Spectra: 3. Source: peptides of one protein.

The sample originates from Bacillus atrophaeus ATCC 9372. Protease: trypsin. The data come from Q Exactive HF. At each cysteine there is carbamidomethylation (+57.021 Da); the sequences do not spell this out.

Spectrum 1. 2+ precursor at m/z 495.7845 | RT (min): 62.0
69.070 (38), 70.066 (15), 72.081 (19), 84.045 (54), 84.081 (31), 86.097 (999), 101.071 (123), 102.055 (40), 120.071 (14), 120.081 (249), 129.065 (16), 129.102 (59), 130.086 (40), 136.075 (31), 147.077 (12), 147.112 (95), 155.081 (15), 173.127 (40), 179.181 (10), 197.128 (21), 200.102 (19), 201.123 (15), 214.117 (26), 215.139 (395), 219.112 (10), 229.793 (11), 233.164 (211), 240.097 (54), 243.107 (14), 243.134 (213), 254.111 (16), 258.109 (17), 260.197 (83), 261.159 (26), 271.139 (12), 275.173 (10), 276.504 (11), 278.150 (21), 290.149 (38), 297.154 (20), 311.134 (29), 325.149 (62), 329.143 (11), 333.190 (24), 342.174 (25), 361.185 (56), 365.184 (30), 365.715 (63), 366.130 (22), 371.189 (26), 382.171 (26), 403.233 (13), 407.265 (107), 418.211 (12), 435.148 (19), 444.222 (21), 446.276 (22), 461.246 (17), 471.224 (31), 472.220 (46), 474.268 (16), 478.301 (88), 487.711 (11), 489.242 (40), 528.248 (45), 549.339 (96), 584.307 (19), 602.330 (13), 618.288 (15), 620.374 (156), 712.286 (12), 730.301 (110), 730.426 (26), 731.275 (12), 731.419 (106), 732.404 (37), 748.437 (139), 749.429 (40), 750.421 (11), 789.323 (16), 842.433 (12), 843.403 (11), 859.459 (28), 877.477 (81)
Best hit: IEQAAAFIK
Confidence: firm
Ions assigned: y(1) 147.112; y(2) 260.197; y(3) 407.265; y(4) 478.301; y(5) 549.339; y(5)²⁺ 275.173; y(6) 620.374; y(7) 748.437; y(8) 877.477; b(2) 243.134; b(3) 371.189; b(6) 584.307; y(1)-H2O 129.102; y(1)-NH3 130.086; y(8)-H2O 859.459; a(2) 215.139; QA internal 200.102; AAA internal 214.117; AF internal 219.112; FI-CO internal 233.164; EQ-H2O internal 240.097; EQ internal 258.109; FI internal 261.159; QAA internal 271.139; AAF internal 290.149; EQA-H2O internal 311.134; EQA internal 329.143; QAAA internal 342.174; AAAF internal 361.185; AAFI internal 403.233; imm. E-H2O 84.045; imm. K-NH3 84.081; imm. L/I 86.097; imm. Q 101.071; imm. E 102.055; imm. F 120.081

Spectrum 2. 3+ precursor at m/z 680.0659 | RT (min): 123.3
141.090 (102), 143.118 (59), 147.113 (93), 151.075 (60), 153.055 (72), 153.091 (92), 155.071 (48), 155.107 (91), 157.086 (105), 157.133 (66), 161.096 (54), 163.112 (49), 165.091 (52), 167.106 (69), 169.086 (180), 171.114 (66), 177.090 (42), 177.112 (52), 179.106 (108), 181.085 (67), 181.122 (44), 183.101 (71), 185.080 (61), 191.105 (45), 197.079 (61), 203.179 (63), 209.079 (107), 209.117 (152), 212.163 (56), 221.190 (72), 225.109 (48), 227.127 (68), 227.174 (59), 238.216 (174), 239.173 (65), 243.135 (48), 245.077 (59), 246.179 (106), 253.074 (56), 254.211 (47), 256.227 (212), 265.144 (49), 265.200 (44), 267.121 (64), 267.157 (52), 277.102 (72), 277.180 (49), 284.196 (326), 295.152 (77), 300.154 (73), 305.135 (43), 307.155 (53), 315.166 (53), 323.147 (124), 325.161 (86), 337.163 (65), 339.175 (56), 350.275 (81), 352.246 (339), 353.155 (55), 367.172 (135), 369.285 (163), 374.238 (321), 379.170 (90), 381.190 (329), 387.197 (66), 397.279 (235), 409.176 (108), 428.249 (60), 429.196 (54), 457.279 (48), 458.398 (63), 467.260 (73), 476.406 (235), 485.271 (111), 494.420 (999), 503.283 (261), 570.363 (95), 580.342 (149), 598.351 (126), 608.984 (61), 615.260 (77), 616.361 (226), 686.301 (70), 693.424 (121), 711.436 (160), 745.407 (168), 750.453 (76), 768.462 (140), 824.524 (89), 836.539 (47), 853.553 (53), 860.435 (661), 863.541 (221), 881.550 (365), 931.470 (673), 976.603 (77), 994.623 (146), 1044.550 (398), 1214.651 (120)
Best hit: IGLILGSGLGILADEIEGAVK
Confidence: firm
Ions assigned: y(1) 147.113; y(2) 246.179; y(4) 374.238; y(5) 503.283; y(6) 616.361; y(7) 745.407; y(8) 860.435; y(9) 931.470; y(10) 1044.550; y(12) 1214.651; b(2) 171.114; b(3) 284.196; b(4) 397.279; b(8) 711.436; b(9) 824.524; b(10) 881.550; b(11) 994.623; y(5)-H2O 485.271; y(5)-H2O²⁺ 243.135; y(6)-H2O 598.351; b(8)-H2O 693.424; b(10)-H2O 863.541; b(11)-H2O 976.603; a(2) 143.118; a(4) 369.285; a(10) 853.553; LI internal 227.174; DE internal 245.077; LAD internal 300.154; LGSG internal 315.166; LADE internal 429.196

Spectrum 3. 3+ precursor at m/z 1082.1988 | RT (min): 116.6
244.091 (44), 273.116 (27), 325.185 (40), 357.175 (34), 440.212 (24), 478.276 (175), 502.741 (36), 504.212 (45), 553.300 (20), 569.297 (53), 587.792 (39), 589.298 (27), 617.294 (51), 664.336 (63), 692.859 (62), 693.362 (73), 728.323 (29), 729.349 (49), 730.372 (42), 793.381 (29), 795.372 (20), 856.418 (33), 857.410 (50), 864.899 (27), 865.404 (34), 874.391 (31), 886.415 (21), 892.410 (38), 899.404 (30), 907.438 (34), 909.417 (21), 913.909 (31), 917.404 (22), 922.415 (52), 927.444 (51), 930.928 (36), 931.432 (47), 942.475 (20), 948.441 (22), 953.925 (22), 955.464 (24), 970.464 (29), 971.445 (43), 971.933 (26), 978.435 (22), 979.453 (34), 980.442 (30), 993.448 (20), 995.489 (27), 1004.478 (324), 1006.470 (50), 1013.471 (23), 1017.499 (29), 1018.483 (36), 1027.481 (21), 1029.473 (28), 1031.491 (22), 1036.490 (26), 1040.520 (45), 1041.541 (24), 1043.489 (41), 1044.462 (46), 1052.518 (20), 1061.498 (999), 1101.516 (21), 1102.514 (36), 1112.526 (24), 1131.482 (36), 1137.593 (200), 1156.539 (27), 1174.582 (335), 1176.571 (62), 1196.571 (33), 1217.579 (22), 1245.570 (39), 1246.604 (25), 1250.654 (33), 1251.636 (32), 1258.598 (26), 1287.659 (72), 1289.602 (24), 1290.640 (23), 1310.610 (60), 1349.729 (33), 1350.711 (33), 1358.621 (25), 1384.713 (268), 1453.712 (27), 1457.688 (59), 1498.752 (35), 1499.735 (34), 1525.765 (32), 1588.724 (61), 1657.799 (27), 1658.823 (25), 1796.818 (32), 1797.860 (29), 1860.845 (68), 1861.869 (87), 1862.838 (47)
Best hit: AGDLM[+15.9949]IITDHINFMGTNPLIGPNEADFGVR
Confidence: firm
Ions assigned: y(4) 478.276; y(6) 664.336; y(7) 793.381; y(8) 907.438; y(9) 1004.478; y(9)²⁺ 502.741; y(10) 1061.498; y(11) 1174.582; y(11)²⁺ 587.792; y(12) 1287.659; y(13) 1384.713; y(13)²⁺ 692.859; y(14) 1498.752; b(3) 244.091; b(4) 357.175; b(5) 504.212; b(6) 617.294; b(7) 730.372; b(11) 1196.571; b(12) 1310.610; b(13) 1457.688; b(13)²⁺ 729.349; b(14) 1588.724; b(17) 1860.845; b(17)²⁺ 930.928; b(18)²⁺ 979.453; y(10)-H2O 1043.489; y(10)-NH3 1044.462; b(5)-CH4SO 440.212; b(16)-H2O²⁺ 864.899; b(16)-NH3²⁺ 865.404; b(17)-NH3²⁺ 922.415; b(18)-H2O²⁺ 970.464; b(19)-NH3²⁺ 1027.481; b(21)-NH3²⁺ 1112.526; b(23)-H2O²⁺ 1217.579; a(6) 589.298; GTN internal 273.116; NPL internal 325.185; y(13)²⁺ M+1 693.362; b(17)²⁺ M+1 931.432

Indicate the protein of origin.
Purine nucleoside phosphorylase (BATR1942_10025, A0ABN3ZAJ5).

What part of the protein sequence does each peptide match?
IEQAAAFIK (5-13), IGLILGSGLGILADEIEGAVK (22-42), AGDLMIITDHINFMGTNPLIGPNEADFGVR (121-150).

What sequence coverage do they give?
covered=60; length=271 residues; coverage=22%